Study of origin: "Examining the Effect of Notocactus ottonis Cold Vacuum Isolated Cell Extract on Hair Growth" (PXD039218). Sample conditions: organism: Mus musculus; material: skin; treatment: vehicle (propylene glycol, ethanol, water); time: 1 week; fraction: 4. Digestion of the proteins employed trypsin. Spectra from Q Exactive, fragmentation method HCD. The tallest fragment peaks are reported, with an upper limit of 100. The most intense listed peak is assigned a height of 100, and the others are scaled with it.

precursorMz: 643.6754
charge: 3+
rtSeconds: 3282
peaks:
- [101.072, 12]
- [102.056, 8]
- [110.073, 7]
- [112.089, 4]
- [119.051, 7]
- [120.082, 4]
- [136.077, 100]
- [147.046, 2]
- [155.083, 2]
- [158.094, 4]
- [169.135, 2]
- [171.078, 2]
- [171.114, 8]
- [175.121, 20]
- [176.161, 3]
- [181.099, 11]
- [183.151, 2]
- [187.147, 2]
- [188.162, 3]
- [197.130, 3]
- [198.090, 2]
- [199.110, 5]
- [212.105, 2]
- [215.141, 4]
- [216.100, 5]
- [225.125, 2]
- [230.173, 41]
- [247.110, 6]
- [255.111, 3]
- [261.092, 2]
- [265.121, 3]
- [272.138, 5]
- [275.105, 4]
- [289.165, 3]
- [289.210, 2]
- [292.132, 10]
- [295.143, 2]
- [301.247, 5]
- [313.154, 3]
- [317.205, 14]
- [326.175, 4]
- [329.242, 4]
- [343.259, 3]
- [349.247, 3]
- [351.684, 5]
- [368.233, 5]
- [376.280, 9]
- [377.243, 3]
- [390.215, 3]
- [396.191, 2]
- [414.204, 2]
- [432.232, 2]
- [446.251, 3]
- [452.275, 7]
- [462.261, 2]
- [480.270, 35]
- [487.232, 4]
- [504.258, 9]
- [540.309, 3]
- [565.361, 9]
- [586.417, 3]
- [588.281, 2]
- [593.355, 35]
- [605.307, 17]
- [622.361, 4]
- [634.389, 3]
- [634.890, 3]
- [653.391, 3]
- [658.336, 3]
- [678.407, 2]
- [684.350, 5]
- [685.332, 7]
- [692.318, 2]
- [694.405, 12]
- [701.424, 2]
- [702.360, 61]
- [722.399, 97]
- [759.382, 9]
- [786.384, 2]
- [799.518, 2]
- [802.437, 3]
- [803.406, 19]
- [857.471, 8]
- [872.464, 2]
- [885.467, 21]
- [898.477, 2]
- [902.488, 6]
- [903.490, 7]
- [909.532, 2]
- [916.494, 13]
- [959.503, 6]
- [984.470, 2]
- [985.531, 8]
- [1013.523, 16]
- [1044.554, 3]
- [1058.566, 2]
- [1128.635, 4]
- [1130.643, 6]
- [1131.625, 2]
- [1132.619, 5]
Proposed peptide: (+229.16)-SYIEYQLTPTNTNR
ID confidence: confident, 99%
Other possibilities: none in contention
Elemental formula: C82[13C]4H134N21[15N]O28; Theoretical neutral mass: 1927.9842 Da; Error: +10.4 ppm; Matched intensity: 78%; Cleavages seen: 13 of 13; From protein: Sorting nexin-9 (Snx9, Q91VH2); Protein positions: 268-281; Precursor neutral mass: 1928.004 Da
Ion assignments: 136.077 = imm(Y), 722.399 = b4, 702.360 = y6, 230.173 = tag ion, 480.270 = b2, 593.355 = b3, 885.467 = b5, 175.121 = y1, 803.406 = y7, 605.307 = y5, 1013.523 = b6, 317.205 = b1, 916.494 = y8, 101.072 = imm(Q), 694.405 = a4, 181.099 = int TP-H2O, 292.132 = int YQ, 504.258 = y4, 565.361 = a3, 857.471 = a5, 102.056 = imm(E), 171.114 = int TP-CO, 985.531 = a6, 685.332 = y6-NH3, 452.275 = a2, 684.350 = y6-H2O, 216.100 = int TN, 351.684 = y6^2+, 199.110 = int TP, 272.138 = y2-NH3, 158.094 = y1-NH3, 112.089 = imm(R-NH3), 487.232 = y4-NH3, 215.141 = int LT, 197.130 = int LT-H2O, 390.215 = y3, 313.154 = int PTN, 289.165 = y2, 1044.554 = y9, 414.204 = int TPTN, 898.477 = y8-H2O, 588.281 = y5-NH3, 198.090 = int TN-H2O, 289.210 = a1, 462.261 = b2-H2O, 295.143 = int PTN-H2O, 187.147 = int LT-CO, 786.384 = y7-NH3